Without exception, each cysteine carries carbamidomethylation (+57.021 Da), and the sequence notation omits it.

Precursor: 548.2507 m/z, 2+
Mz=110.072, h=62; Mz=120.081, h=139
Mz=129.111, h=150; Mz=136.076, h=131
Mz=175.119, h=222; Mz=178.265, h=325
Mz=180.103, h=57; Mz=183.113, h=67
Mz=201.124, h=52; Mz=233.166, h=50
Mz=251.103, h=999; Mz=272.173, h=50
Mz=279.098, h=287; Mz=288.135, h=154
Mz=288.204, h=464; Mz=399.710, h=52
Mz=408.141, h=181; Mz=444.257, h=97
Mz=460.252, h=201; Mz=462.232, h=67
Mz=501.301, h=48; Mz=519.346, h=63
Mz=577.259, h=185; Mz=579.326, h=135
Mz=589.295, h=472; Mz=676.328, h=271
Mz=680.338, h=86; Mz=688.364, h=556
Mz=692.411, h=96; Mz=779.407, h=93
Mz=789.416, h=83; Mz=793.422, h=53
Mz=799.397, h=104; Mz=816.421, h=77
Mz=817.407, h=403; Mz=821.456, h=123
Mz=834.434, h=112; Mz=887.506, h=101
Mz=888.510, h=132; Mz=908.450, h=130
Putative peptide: DYQ(deam)VEGDLR (confidence 0.99)
Monoisotopic mass: 1094.4880 Da | Mass error: -1.1 ppm | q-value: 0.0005 | Precursor neutral mass: 1094.487 Da
Peak identities:
y1	175.119
y2	288.204
y4	460.252
y5	589.295
y6	688.364
y7	817.407
b2	279.098
b3	408.141
y7-H2O	799.397
a2	251.103
immonium Y	136.076

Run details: Organism: Rhizobium etli CFN 42. Recorded for this sample: strain: CFN42; material: free-living cells; setting: free-living culture; time: 6 h growth; medium: minimal medium with ammonium chloride and succinate. The proteins were cleaved with trypsin. Which instrument and fragmentation? LTQ and HCD.